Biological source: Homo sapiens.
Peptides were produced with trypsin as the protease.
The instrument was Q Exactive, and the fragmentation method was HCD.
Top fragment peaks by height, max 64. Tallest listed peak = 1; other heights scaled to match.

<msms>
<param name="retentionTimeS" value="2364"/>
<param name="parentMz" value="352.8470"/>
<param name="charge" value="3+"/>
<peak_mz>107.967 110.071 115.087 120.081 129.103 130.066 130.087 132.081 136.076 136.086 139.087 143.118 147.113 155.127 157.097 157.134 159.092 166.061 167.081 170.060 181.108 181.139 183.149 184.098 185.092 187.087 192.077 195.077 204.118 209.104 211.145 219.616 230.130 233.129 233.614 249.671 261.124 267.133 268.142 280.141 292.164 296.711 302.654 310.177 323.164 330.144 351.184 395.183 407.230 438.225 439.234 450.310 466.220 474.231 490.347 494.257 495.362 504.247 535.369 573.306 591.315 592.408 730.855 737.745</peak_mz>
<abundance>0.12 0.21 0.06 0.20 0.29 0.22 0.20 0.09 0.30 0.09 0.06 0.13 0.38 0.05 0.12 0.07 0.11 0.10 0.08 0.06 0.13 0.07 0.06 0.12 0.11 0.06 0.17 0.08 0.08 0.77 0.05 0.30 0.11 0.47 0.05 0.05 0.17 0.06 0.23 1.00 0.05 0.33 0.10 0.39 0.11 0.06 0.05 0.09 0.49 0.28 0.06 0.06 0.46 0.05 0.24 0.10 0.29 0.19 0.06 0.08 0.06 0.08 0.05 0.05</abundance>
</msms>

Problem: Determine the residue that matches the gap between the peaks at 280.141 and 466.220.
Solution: The observed gap, 186.079, agrees with the residue mass of tryptophan (W), 186.079.

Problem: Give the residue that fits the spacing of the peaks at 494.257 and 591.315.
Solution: The observed gap, 97.058, agrees with the residue mass of proline (P), 97.053.

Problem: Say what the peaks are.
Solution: y1 at 147.113; y2 at 310.177; y3 at 407.230; y3^2 at 204.118; y4 at 494.257; y5 at 591.315; b2 at 209.104; b3 at 280.141; b4 at 466.220; b4^2 at 233.614; y1-H2O at 129.103; y1-NH3 at 130.087; y2-H2O at 292.164; y5-H2O at 573.306; a2 at 181.108; a4 at 438.225; int(PS-CO) at 157.097; int(PS-H2O) at 167.081; int(PS) at 185.092; int(PY-CO) at 233.129; int(PY) at 261.124; int(HAW) at 395.183; Imm-H at 110.071; Imm-Y at 136.076; Imm-W at 159.092

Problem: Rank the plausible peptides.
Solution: AHAWPSPYK
ID confidence: firm

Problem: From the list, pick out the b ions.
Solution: b2, b3 and b4.

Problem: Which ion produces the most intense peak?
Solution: For m/z 280.141, the assignment is b3: the first 3 residues (AHA), charge 1+.